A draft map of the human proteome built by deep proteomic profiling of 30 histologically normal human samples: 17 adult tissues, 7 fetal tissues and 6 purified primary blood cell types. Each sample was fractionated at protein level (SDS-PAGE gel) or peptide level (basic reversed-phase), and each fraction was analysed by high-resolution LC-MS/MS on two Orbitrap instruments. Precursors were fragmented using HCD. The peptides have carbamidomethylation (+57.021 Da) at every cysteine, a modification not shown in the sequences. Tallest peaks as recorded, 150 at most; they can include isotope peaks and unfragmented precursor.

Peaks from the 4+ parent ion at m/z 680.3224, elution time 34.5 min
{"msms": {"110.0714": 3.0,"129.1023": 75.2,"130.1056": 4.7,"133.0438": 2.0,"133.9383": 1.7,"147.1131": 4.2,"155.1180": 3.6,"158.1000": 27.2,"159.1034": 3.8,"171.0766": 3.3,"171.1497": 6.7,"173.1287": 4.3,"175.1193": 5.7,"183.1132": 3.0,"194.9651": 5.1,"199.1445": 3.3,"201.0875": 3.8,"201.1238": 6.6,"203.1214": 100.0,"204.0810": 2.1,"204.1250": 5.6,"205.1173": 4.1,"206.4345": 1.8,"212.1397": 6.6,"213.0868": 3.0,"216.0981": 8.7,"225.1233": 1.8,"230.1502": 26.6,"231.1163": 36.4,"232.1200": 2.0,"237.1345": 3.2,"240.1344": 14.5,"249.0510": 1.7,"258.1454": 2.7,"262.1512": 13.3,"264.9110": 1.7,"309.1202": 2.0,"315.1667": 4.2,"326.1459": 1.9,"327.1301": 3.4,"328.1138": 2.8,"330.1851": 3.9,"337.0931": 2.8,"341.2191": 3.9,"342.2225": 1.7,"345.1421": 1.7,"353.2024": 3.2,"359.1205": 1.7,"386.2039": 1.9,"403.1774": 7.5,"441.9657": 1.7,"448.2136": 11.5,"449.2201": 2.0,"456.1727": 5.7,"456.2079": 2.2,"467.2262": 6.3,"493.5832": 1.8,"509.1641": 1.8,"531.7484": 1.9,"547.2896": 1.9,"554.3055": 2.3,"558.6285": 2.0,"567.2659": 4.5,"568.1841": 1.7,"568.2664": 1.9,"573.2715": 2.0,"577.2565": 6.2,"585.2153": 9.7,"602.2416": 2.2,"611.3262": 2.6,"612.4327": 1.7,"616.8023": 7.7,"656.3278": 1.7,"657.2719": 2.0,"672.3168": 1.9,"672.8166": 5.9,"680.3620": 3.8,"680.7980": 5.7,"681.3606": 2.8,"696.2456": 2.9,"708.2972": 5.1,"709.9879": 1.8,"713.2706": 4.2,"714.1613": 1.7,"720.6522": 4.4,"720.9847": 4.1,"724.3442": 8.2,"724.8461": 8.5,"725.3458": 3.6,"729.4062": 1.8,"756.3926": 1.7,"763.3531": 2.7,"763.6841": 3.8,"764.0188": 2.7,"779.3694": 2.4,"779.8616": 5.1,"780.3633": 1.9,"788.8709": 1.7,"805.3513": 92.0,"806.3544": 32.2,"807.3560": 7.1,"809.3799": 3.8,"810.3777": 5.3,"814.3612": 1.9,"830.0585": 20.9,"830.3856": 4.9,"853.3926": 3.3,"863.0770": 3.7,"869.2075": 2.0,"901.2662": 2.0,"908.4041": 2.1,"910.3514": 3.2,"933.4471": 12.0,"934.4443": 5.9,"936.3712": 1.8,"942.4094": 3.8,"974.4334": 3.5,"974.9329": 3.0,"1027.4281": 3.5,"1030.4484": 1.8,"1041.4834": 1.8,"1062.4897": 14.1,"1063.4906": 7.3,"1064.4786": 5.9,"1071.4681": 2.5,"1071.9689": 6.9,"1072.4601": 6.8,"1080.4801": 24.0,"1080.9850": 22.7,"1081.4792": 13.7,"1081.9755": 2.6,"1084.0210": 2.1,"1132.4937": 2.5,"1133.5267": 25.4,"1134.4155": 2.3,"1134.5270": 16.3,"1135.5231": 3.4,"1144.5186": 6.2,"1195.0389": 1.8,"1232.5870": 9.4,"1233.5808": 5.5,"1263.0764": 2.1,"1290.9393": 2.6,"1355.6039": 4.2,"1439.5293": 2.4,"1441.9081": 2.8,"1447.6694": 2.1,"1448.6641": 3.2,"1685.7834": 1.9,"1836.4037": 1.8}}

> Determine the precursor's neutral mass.
The calculation (m/z − 1.00728) × 4 returns 2717.260 Da.

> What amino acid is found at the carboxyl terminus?
Arginine (R).

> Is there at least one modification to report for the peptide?
No, none.

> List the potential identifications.
MVVTKPDDQEQSQVAEKPMEGESR, probability 99%

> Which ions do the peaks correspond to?
171.1497 is int VV-CO; 173.1287 is int VT-CO; 175.1193 is y1+; 183.1132 is int VT-H2O; 199.1445 is int VV; 201.0875 is int AE; 201.1238 is int VT; 203.1214 is a2+; 204.1250 is a2+ M+1; 212.1397 is int TK-H2O; 213.0868 is int PD; 216.0981 is y4-NH3++; 230.1502 is int TK; 231.1163 is b2+; 232.1200 is b2+ M+1; 240.1344 is int EK-H2O; 258.1454 is int EK; 262.1512 is y2+; 315.1667 is int SQV; 327.1301 is int EQS-H2O; 328.1138 is int PDD; 330.1851 is b3+; 345.1421 is int EQS; 359.1205 is int DDQ; 386.2039 is b7++; 403.1774 is y7++; 448.2136 is y4+; 449.2201 is y4+ M+1; 456.1727 is int PDDQ; 456.2079 is int KPDD; 467.2262 is y8++; 531.7484 is y9++; 567.2659 is y10++; 577.2565 is y5+; 585.2153 is int PDDQE; 616.8023 is y11++; 672.3168 is y12-NH3++; 708.2972 is y6+; 713.2706 is int PDDQEQ; 720.6522 is y19+++; 720.9847 is y19+++ M+1; 724.3442 is y13++; 724.8461 is y13++ M+1; 725.3458 is y13++ M+2; 763.3531 is y20+++; 763.6841 is y20+++ M+1; 764.0188 is y20+++ M+2; 779.3694 is y14-H2O++; 779.8616 is y14-NH3++; 780.3633 is y14-NH3++ M+1; 805.3513 is y7+; 806.3544 is y7+ M+1; 807.3560 is y7+ M+2; 830.0585 is y22+++; 830.3856 is y22+++ M+1; 863.0770 is y23+++; 908.4041 is y16-NH3++; 933.4471 is y8+; 934.4443 is y8+ M+1; 974.4334 is y17++; 974.9329 is y17++ M+1; 1062.4897 is y9+; 1063.4906 is y9+ M+1; 1071.4681 is y19-H2O++; 1071.9689 is y19-NH3++; 1080.4801 is y19++; 1080.9850 is y19++ M+1; 1081.4792 is y19++ M+2; 1081.9755 is y19++ M+3; 1133.5267 is y10+; 1134.5270 is y10+ M+1; 1135.5231 is y10+ M+2; 1144.5186 is y20++; 1195.0389 is y21++; 1232.5870 is y11+; 1233.5808 is y11+ M+1; 1447.6694 is y13+; 1448.6641 is y13+ M+1

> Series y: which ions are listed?
y1, y2, y4, y5, y6, y7, y8, y9, y10, y11, y13, y17, y19, y20, y21, y22 and y23.

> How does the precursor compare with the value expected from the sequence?
Calculated m/z 680.3232 implies an error of -1.2 ppm.

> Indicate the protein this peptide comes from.
Inter-alpha-trypsin inhibitor heavy chain H4 (ITIH4, Q14624), residues 591 to 614.